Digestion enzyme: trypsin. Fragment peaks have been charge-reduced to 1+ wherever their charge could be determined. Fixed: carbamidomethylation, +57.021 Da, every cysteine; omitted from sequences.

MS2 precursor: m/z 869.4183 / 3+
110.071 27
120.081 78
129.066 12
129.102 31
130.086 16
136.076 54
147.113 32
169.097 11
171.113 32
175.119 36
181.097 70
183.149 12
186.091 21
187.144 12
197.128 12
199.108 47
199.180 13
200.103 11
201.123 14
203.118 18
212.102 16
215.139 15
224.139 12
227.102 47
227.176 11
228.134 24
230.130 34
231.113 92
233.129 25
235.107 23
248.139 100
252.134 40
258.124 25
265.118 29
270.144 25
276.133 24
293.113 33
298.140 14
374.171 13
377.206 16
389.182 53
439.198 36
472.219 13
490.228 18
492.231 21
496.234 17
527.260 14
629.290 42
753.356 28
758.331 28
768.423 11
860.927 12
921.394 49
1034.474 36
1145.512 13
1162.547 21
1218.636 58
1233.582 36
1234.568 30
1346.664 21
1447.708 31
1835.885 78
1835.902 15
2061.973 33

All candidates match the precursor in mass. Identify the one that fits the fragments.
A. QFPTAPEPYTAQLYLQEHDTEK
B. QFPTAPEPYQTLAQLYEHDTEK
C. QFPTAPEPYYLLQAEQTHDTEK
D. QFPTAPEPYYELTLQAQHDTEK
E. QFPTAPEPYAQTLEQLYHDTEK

Answer: B (QFPTAPEPYQTLAQLYEHDTEK).

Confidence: confident, 99%
Peak identities: 147.113: y1, 377.206: y3, 492.231: y4, 629.290: y5, 758.331: y6, 921.394: y7, 1034.474: y8, 1162.547: y9, 1233.582: y10, 1346.664: y11, 1447.708: y12, 1835.885: y15, 2061.973: y17, 276.133: b2, 129.102: y1-H2O, 130.086: y1-NH3, 1145.512: y9-NH3, 860.927: y14-H2O++, 258.124: b2-H2O, 527.260: b5-H2O, 753.356: b7-H2O, 248.139: a2, 169.097: internal-AP, 171.113: internal-PT-CO, 181.097: internal-PT-H2O, 187.144: internal-TL-CO, 197.128: internal-TL-H2O, 199.108: internal-PT, 200.103: internal-AQ, 215.139: internal-TL, 227.102: internal-PE, 252.134: internal-PTA-H2O, 265.118: internal-YE-CO, 270.144: internal-PTA, 293.113: internal-YE, 298.140: internal-APE, 389.182: internal-PYQ, 490.228: internal-PYQT, 110.071: imm(H), 120.081: imm(F), 136.076: imm(Y)